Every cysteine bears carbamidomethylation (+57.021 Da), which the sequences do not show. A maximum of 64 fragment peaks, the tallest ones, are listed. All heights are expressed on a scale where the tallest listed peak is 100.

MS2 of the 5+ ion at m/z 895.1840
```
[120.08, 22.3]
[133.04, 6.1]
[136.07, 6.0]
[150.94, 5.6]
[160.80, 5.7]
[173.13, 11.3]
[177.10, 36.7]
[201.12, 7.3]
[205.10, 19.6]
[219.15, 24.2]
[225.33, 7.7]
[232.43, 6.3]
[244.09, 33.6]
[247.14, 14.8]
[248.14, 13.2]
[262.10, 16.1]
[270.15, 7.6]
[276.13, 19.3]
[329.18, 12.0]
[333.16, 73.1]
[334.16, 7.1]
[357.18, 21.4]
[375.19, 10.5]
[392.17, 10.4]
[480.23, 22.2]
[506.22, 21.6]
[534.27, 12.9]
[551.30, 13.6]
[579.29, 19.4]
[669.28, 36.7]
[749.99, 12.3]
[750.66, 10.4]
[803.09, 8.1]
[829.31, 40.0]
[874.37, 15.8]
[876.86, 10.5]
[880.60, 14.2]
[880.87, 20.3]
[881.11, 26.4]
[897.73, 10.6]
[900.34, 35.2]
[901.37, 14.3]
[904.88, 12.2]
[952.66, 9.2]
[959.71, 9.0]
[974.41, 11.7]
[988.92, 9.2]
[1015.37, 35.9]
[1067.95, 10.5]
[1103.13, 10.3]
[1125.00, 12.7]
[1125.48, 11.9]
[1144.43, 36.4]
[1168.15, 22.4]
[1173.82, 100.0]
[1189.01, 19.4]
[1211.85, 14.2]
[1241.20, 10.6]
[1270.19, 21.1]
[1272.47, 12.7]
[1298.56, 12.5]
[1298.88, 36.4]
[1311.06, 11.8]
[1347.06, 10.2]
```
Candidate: GFQFVSSSLPDICYRCGESGHLAKDCDLQEDACYNCGR
Confidence: 0.90
Modifications: only the fixed ones; Molecular formula: C185H279N55O65S5; Error: +0.3 ppm; Matched intensity: 61%; Cleavages seen: 14 of 37; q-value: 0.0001; Protein match: CCHC-type zinc finger nucleic acid binding protein (CNBP, P62633)
Fragment matches: imm F 120.08, imm C(cam) 133.04, imm Y 136.07, internal SL-CO 173.13, a2 177.10, internal SL 201.12, b2 205.10, internal FV-CO 219.15, internal SSS-H2O 244.09, internal FV 247.14, internal FQ-CO 248.14, internal SSS 262.10, internal FQ 276.13, b3 333.16, internal DLQ 357.18, y3 392.17, b4 480.23, y4 506.22, a5 551.30, b5 579.29, y5 669.28, y6 829.31, y7 900.34, y8 1015.37, y27^3 1103.13, y9 1144.43, y29^3 1173.82, y10 1272.47

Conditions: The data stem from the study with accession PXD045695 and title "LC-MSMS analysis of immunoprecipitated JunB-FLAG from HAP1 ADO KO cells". Sampled organism(s): Homo sapiens. The sample: strain: HAP1; material: cells; genotype: ADO knockout, transfected with JUNB-FLAG plasmid; health: chronic myelogenous leukemia derived cell line; treatment: non-targeting control siRNA; dose: 25 nM siRNA; medium: IMDM; extract: JUNB-FLAG immunoprecipitation (Flag-Trap), Arg-C digest. Instrument: Orbitrap Eclipse; fragmentation: HCD.